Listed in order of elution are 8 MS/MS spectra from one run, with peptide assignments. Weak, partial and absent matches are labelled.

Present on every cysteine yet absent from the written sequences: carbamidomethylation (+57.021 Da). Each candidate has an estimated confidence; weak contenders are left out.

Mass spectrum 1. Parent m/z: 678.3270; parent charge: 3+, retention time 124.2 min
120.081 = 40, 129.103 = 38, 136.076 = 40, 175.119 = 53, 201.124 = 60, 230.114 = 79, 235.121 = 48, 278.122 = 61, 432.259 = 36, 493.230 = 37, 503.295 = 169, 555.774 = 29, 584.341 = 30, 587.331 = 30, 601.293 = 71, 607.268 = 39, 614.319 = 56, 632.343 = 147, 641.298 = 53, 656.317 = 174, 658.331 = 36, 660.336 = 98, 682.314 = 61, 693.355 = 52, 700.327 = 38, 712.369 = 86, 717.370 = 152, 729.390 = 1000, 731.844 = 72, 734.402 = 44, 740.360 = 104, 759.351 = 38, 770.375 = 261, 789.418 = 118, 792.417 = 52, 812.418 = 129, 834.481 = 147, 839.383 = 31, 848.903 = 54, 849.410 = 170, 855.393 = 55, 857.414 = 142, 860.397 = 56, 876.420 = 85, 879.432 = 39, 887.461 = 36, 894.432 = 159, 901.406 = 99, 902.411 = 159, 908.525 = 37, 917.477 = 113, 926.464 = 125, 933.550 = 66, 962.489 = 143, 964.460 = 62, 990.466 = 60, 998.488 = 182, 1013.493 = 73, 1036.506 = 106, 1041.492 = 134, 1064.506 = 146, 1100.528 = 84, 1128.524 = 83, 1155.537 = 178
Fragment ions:
175.119,y1 +R
432.259,y4 +SAV
503.295,y5 +A
632.343,y6 +E
729.390,y7 +P
876.420,y8 +M[Oxidation]
990.466,y9 +N
587.331,b6
734.402,b7 +F
894.432,b8 +C
1041.492,b9 +F
1155.537,b10 +N
700.327,b12^2+ +M[Oxidation]P
614.319,y6-H2O
712.369,y7-NH3
230.114,int. ASA
120.081,imm(F)
Peptide: GPVPHVFCFNM[Oxidation]PEASAVR selected as M+2
Certainty: 99%
Monoisotopic mass: 2029.9502 Da
Residues the ladder does not order: G1-V6, S15-V17

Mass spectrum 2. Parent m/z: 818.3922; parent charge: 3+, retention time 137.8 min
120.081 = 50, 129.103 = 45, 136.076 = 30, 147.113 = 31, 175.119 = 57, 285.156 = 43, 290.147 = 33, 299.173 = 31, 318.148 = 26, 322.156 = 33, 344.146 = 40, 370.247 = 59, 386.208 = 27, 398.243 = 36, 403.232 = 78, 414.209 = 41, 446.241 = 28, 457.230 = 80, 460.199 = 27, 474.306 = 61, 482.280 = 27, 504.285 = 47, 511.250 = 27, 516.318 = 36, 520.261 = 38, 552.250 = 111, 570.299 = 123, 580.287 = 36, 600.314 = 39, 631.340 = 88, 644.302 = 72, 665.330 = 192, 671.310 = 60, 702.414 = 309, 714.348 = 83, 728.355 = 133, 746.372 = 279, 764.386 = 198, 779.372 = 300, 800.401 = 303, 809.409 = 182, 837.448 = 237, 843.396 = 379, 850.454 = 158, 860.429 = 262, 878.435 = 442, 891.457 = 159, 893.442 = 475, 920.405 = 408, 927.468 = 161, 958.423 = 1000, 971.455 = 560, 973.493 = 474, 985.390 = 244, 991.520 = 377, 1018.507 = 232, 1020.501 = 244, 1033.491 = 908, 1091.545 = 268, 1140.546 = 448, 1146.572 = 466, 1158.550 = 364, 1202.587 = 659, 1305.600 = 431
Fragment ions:
147.113,y1 +K
920.405,y7
1033.491,y8 +L
1146.572,y9 +L
570.299,b5
728.355,b7 +TG
843.396,b8 +D
958.423,b9 +D
1158.550,b11 +IS
1305.600,b12 +F
129.103,y1-H2O
644.302,y5-H2O
1140.546,b11-H2O
344.146,int. DDI
386.208,int. VQTG
120.081,imm(F)
Peptide: RADVQTGDDISFLLEEERDDK selected as M+2
Certainty: 90%
Monoisotopic mass: 2450.1561 Da
Species: Toxoplasma gondii
Residues the ladder does not order: R1-Q5, T6-G7, I10-S11, E15-D20

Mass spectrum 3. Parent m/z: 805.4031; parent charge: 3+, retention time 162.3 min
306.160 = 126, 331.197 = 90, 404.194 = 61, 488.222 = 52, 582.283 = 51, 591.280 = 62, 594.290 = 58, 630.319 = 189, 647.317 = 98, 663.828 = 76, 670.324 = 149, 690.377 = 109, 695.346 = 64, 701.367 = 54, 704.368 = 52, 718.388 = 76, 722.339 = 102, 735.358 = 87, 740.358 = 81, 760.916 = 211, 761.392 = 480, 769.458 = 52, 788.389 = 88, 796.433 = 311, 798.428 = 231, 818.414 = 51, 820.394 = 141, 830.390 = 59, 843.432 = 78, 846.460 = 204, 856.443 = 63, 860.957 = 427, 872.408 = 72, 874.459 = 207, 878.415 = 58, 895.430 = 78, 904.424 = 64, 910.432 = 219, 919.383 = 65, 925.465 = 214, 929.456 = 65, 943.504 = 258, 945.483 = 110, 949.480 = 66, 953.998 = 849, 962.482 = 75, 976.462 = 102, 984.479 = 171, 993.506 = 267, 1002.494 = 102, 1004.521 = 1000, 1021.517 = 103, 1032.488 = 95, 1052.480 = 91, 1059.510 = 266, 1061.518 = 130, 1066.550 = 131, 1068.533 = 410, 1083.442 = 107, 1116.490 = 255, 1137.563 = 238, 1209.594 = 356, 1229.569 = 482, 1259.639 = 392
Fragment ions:
306.160,y2 +MR
718.388,y6
846.460,y7 +Q
943.504,y8 +P
760.916,y13^2+
796.433,y14^2+ +A
860.957,y15^2+ +E
925.465,y16^2+ +E
953.998,y17^2+ +G
1004.521,y18^2+ +T
1068.533,y19^2+ +Q
735.358,b13^2+
630.319,y5-NH3
701.367,y6-NH3
945.483,y17-NH3^2+
488.222,b4-H2O
Peptide: EFQTGEEAPRPQVPQAILDMR selected as M+2
Certainty: 95%
Monoisotopic mass: 2411.1903 Da
Species: Toxoplasma gondii
Residues the ladder does not order: E1-F2, P9-V13, A16-D19, M20-R21

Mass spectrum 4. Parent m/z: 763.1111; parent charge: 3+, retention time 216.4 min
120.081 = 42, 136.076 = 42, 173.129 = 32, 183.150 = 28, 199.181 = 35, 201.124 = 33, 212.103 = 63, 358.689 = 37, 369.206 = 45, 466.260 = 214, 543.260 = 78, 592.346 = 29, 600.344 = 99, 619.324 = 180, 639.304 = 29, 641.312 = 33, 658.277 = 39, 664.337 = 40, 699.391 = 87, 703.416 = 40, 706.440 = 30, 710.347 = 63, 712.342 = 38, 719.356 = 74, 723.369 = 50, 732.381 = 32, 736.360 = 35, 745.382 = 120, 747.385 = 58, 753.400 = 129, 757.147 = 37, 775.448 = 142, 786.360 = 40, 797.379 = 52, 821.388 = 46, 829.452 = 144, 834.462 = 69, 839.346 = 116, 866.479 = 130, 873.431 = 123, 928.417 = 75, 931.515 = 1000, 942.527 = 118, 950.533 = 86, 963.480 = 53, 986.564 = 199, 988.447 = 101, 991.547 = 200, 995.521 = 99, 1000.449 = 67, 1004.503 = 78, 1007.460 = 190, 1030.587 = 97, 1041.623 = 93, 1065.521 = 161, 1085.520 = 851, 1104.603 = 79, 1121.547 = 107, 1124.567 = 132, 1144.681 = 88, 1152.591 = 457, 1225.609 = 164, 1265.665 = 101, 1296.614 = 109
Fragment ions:
600.344,y5
369.206,y6^2+ +H
834.462,y7 +P
931.515,y8 +P
466.260,y8^2+
1030.587,y9 +V
986.564,y19^2+
201.124,b2 +SL
173.129,a2
592.346,int. PGNPLL
Peptide: SLLPPGVPGNPLLVPPHPSQLR selected as M+2
Certainty: 90%
Monoisotopic mass: 2284.3056 Da
Species: Toxoplasma gondii
Residues the ladder does not order: S1-L2, P4-L13, P18-R22

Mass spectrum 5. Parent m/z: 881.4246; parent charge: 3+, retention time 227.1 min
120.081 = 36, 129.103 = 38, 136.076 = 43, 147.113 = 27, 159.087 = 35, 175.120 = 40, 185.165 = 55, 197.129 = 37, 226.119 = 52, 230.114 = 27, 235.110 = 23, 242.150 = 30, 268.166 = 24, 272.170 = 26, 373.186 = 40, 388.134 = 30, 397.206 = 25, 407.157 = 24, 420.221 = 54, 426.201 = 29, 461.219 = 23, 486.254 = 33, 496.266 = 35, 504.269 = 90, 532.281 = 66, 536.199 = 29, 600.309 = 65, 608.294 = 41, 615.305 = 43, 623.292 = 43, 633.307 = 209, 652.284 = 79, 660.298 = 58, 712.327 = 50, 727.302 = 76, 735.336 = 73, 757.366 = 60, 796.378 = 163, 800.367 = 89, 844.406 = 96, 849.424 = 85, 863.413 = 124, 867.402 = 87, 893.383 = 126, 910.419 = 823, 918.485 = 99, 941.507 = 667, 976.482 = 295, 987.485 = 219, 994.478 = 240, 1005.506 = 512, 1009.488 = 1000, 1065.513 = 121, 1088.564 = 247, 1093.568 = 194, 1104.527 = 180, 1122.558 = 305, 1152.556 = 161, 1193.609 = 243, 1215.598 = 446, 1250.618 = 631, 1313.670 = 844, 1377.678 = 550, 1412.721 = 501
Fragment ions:
147.113,y1 +K
504.269,y4 +EEV
633.307,y5 +E
796.378,y6 +Y
910.419,y7 +N
1009.488,y8 +V
1193.609,y10 +AL
532.281,b5
1104.527,b11
129.103,y1-H2O
486.254,y4-H2O
615.305,y5-H2O
185.165,a2
242.150,int. GAL
388.134,int. EEE
407.157,int. NYE
536.199,int. NYEE
136.076,imm(Y)
Peptide: VISTMSEGGLESAEGALVNYEEEVK selected as M+1
Certainty: 90%
Monoisotopic mass: 2640.2476 Da
Species: Toxoplasma gondii
Residues the ladder does not order: V1-M5, S6-E11, S12-G15, A16-L17, E22-V24

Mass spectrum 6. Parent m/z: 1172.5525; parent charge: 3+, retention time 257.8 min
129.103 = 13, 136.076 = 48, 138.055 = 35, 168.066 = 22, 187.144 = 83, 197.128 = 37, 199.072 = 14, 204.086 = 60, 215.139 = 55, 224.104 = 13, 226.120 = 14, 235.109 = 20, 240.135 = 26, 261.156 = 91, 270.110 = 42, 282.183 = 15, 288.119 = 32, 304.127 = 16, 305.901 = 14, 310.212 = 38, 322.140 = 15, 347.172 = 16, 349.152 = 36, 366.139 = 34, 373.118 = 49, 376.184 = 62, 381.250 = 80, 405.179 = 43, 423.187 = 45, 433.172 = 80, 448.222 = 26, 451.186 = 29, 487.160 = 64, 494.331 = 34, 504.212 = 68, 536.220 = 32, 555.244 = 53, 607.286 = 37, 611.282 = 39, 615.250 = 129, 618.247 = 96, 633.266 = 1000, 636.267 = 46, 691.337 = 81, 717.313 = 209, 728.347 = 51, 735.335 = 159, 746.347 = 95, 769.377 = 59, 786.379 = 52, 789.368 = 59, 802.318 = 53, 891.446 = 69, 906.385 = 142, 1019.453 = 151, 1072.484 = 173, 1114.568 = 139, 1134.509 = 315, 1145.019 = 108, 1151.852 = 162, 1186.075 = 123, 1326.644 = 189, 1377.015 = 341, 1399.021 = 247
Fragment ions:
261.156,y2 +NK
376.184,y3 +N[Deamidated]
536.220,y4 +C
633.266,y5 +P
746.347,y6 +I
906.385,y7 +C
1019.453,y8 +I
1134.509,y9 +D
288.119,b3 +ESA
451.186,b4 +Y
636.267,b6 +AN
735.335,b7 +V
129.103,y1-H2O
199.072,b2-H2O
270.110,b3-H2O
433.172,b4-H2O
504.212,b5-H2O
618.247,b6-H2O
717.313,b7-H2O
423.187,a4
197.128,int. VP
235.109,int. AY
310.212,int. PVI
322.140,int. SAY
349.152,int. YAN
373.118,int. PCN[Deamidated]
381.250,int. PVIA
448.222,int. YANV
487.160,int. PCN[Deamidated]N
136.076,imm(Y)
Peptide: ESAYANVPVIALCDTDSPLEHVDICIPCN[Deamidated]NK
Certainty: 85%
Other contenders: ESAYANVPVIALCDTDSPLEHVDICIPCNN[Deamidated]K (confidence 5%)
The peaks do not settle the modification site.
Monoisotopic mass: 3514.6055 Da
Species: Toxoplasma gondii
Residues the ladder does not order: E1-A3, A5-N6, P8-V22, N30-K31

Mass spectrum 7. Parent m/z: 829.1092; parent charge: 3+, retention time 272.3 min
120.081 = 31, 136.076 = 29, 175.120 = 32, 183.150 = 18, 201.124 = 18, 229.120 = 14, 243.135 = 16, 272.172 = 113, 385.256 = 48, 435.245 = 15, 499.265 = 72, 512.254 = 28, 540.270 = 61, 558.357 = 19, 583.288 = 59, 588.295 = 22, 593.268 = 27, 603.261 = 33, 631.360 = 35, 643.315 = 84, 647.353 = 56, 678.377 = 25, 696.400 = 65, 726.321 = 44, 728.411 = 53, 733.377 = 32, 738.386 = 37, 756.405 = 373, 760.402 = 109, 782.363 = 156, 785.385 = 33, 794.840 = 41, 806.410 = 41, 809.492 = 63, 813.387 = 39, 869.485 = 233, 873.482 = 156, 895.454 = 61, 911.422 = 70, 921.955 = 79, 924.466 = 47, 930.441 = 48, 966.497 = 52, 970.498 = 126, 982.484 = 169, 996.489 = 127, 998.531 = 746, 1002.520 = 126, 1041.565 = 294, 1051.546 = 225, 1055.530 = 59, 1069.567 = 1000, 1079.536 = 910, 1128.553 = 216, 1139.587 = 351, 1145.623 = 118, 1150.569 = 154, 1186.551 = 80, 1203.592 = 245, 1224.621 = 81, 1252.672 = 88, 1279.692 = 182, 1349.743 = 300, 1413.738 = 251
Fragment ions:
175.120,y1 +R
272.172,y2 +P
385.256,y3 +I
631.360,y5 +M[Oxidation]V
760.402,y6 +E
873.482,y7 +L
1002.520,y8 +E
1203.592,y10 +SN
1413.738,y12 +PL
499.265,b4
643.315,b6 +GS
756.405,b7 +L
869.485,b8 +L
435.245,b8^2+
998.531,b9 +E
1069.567,b10 +A
1279.692,b12 +PL
696.400,y6-CH4SO
809.492,y7-CH4SO
1349.743,y12-CH4SO
738.386,b7-H2O
1051.546,b10-H2O
1041.565,a10
201.124,int. SL
243.135,int. LE
Peptide: RLNDGSLLEAPLSNELEM[Oxidation]VIPR selected as M+3
Certainty: 99%
Monoisotopic mass: 2481.2897 Da
Species: Toxoplasma gondii
Residues the ladder does not order: R1-D4, G5-S6, P11-L12, S13-N14, M18-V19

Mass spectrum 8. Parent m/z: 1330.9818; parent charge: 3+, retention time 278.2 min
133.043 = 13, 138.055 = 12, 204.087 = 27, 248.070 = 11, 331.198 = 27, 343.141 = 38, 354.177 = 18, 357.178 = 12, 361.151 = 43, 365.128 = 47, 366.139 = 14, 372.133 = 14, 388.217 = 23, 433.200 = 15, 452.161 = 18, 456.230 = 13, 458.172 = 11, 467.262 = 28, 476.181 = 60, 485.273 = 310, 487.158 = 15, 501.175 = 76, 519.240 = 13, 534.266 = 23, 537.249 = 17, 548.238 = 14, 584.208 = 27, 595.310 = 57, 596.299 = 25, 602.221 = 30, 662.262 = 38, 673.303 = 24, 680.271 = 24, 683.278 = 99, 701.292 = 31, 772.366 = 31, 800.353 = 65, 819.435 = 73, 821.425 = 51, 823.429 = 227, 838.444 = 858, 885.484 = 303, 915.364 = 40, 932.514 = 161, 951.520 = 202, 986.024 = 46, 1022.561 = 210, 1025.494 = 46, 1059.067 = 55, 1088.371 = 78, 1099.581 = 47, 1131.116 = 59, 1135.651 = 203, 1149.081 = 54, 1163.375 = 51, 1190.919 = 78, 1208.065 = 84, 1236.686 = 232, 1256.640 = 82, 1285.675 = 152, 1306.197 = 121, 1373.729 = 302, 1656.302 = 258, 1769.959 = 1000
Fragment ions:
331.198,y3 +PSK
388.217,y4 +G
485.273,y5 +P
838.444,y8 +PQQ
951.520,y9 +L
1022.561,y10 +A
1135.651,y11 +L
1236.686,y12 +T
1769.959,y17
885.484,y17^2+
1059.067,y20^2+ +FSI
1131.116,y22^2+ +GS
365.128,b3 +GFC
452.161,b4 +S
680.271,b6 +LD
467.262,y5-H2O
596.299,y6-NH3
821.425,y8-NH3
662.262,b6-H2O
248.070,int. CS
354.177,int. PQQ
372.133,int. PCN
476.181,int. CSLD
487.158,int. DPCN
501.175,int. PCNE
534.266,int. PEAVH
602.221,int. PCNET
701.292,int. PCNETV
133.043,imm(C(cam))
Peptide: GFCSLDPCNETVVSYGSFSIPEAVHTLALPQQPGPSK selected as M+1
Certainty: 65%
Other contenders: GFCSLDPCN[Deamidated]ETVVSYGSFSIPEAVHTLALPQQPGPSK (confidence 25%)
Either deamidation, or the instrument picked a heavier isotope.

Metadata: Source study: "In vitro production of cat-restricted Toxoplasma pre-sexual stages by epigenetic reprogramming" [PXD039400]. Species in the dataset: Homo sapiens and Toxoplasma gondii RH. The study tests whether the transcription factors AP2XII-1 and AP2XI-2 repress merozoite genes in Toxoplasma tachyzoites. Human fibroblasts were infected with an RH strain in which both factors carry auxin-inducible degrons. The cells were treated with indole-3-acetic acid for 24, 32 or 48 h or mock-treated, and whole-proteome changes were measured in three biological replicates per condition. Sample conditions: strain: RH AP2XII-1 mAID / AP2XI-2 mAID; material: infected human foreskin fibroblast cells; genotype: AP2XII-1 and AP2XI-2 conditional double knockdown (auxin-inducible degron); treatment: indole-3-acetic acid (AP2 depletion); time: 48 h; medium: DMEM with 10% fetal bovine serum. Enzyme used for proteolysis: trypsin. Instrument = Q Exactive HF.